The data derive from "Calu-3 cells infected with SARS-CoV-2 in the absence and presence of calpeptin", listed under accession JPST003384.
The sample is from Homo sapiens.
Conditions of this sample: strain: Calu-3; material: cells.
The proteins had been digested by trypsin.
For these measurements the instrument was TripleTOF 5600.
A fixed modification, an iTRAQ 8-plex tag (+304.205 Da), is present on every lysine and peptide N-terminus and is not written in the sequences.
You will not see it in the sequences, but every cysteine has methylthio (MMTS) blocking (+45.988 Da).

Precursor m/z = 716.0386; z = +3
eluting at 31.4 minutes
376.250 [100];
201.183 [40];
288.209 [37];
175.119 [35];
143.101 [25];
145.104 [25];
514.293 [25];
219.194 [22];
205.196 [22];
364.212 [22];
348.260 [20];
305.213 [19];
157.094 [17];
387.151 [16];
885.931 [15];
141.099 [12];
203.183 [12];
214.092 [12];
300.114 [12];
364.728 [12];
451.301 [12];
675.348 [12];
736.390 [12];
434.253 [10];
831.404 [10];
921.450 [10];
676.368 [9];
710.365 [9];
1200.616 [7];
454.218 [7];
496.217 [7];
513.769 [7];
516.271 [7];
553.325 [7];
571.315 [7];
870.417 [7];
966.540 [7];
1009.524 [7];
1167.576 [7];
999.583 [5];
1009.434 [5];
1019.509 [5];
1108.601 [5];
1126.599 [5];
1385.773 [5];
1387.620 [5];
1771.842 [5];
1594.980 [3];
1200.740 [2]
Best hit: APSDSSLGTPSDGRPELR 90%
Modified residues: only the fixed ones; Precursor error: -1.4 ppm; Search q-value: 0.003
Assigned peaks: 175.119 -> y1; 305.213 -> whole tag; 348.260 -> a1; 364.212 -> y6(2+); 376.250 -> b1; 387.151 -> internal PSDS; 513.769 -> y9(2+); 514.293 -> y4; 675.348 -> b4; 710.365 -> parent-17(3+); 736.390 -> y14(2+); 831.404 -> b6-18; 885.931 -> y17(2+); 921.450 -> b16-17(2+); 1009.524 -> y9-17; 1167.576 -> y11-17